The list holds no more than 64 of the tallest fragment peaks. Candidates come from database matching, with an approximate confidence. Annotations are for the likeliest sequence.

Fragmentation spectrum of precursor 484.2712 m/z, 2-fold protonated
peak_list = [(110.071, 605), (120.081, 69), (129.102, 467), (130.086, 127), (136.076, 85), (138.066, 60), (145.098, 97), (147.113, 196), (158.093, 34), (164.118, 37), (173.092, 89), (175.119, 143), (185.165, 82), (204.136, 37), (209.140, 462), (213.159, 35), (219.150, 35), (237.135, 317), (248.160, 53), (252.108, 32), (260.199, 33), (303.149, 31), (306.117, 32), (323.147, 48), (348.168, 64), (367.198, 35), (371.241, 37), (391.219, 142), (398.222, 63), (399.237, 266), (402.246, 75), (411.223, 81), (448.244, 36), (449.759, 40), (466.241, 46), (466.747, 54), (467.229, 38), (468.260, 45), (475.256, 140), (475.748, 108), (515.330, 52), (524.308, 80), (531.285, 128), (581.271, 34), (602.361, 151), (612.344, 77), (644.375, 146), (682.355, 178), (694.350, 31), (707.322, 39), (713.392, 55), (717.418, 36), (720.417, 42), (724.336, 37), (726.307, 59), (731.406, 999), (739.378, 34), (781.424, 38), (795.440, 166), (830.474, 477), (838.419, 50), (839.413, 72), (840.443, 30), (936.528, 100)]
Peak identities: 110.07 immonium H, 158.09 y1-NH3, 175.12 y1, 185.17 int LV-CO, 209.14 a2, 213.16 int LV, 237.14 b2, 348.17 b3-H2O, 515.33 y5, 581.27 b6, 602.36 y6, 694.35 b7, 713.39 y7-H2O, 731.41 y7, 830.47 y8
Top hit: HVESGALVR
Reliability: 99%
PTMs: none
Formula: C41H70N14O13
Calculated mass: 966.5247 Da
Precursor mass error: +3.3 ppm
Matched intensity: 47%
From protein: Lipoyl synthase (lipA, F0RAN0)
Protein's organism: Cellulophaga lytica
Precursor neutral mass: 966.528 Da
Order not fixed by the main ion series: G5-A6

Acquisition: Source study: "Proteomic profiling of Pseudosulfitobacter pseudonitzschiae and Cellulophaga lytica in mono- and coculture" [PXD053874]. Organisms in this study: Cellulophaga lytica and Pseudosulfitobacter pseudonitzschiae. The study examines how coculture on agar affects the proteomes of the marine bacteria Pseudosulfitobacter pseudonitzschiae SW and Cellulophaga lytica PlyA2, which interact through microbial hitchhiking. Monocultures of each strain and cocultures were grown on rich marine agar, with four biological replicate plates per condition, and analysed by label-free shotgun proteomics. Sample details: material: cells from agar colonies; medium: RMAR agar (1.2% agar). Digested with trypsin. The measurements used Orbitrap Exploris 480 as the mass spectrometer and HCD for fragmentation.